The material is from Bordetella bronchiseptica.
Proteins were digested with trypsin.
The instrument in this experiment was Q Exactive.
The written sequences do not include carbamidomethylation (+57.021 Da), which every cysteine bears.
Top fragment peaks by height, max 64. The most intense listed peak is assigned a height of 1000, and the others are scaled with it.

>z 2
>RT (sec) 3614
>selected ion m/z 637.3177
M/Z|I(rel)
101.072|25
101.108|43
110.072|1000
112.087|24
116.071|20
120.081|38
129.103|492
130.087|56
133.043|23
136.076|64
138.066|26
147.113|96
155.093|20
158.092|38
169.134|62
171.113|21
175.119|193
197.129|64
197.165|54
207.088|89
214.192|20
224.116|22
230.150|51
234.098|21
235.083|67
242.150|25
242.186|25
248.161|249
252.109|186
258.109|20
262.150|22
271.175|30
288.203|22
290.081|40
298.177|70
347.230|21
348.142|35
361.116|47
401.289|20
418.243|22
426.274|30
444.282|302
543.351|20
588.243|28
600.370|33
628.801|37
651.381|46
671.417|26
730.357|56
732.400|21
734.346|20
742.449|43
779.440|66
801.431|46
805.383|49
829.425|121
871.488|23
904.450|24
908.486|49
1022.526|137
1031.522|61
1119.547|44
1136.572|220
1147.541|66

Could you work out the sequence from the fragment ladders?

The precursor is at m/z 637.3177, its charge is 2+, and its neutral mass is 1272.621 Da.

The y-ion series, read from the C-terminus, with a start of 19.018 (water plus a proton):
y1 175.119: +156.101 = R
y2 288.203: +113.084 = L/I
y3 401.289: +113.086 = L/I
y5 651.381: +250.092 = possibly S + Y
y6 779.440: +128.059 = Q
y7 908.486: +129.046 = E
y8 1022.526: +114.040 = N
y9 1136.572: +114.046 = N
Between the last y ion and the whole peptide (MH+): 137.06 = H

Combined: HNNEQ<gap 250.092>LLR. These steps give only the mass of each gap. Any L could be I.

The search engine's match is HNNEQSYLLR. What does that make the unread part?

SY accounts for the 250.092 gap (calc. 250.095).
Peptide mass: 1272.621 Da (calculated).

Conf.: high, 99%
Annotation: 101.072 [Q immonium], 110.072 [H immonium], 112.087 [R-NH3 immonium], 136.076 [Y immonium], 158.092 [y1-NH3+], 175.119 [y1+], 224.116 [a2+], 234.098 [b2-H2O+], 235.083 [b2-NH3+], 252.109 [b2+], 258.109 [EQ internal], 271.175 [y2-NH3+], 288.203 [y2+], 348.142 [b3-H2O+], 401.289 [y3+], 628.801 [prec-NH3++], 651.381 [y5+], 779.440 [y6+], 908.486 [y7+], 1022.526 [y8+], 1119.547 [y9-NH3+], 1136.572 [y9+]
Likely also present: KICEAAGVPVTK (2+, m/z 636.85): 147.113 [y1+], 242.186 [b2+], 248.161 [y2+], 347.230 [y3+], 444.282 [y4+], 543.351 [y5+], 600.370 [y6+], 730.357 [b7+], 742.449 [y8+], 829.425 [b8+], 871.488 [y9+], 1031.522 [y10+]